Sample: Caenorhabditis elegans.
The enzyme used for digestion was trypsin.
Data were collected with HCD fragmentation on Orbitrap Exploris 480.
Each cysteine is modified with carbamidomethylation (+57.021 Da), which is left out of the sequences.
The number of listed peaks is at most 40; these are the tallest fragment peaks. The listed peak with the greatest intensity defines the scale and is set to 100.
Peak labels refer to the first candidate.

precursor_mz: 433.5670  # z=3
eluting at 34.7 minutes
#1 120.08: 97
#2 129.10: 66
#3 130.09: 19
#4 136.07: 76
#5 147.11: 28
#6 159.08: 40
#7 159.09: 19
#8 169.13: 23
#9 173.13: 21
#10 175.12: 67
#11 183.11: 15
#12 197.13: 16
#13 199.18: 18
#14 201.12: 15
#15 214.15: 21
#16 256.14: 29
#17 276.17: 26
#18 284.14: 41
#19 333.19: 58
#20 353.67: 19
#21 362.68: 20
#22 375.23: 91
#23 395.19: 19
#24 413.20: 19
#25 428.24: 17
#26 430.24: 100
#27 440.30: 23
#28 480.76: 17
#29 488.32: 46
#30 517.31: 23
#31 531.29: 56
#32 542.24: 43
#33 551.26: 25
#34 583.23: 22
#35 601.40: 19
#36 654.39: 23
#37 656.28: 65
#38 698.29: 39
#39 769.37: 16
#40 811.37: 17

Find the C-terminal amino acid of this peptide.
Arginine, i.e. R.

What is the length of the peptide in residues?
Residue count: 11.

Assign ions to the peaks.
375.23 y3, 175.12 y1, 488.32 y4, 159.08 a2, 698.29 b6, 276.17 y2, 551.26 b5, 601.40 y5, 811.37 b7

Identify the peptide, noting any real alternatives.
DANHLM[Oxidation]ILVTR (firm, 99%)

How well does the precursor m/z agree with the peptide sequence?
Theoretical m/z = 433.5677, thus error = -1.6 ppm.

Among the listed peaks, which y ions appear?
y1, y2, y3, y4 and y5.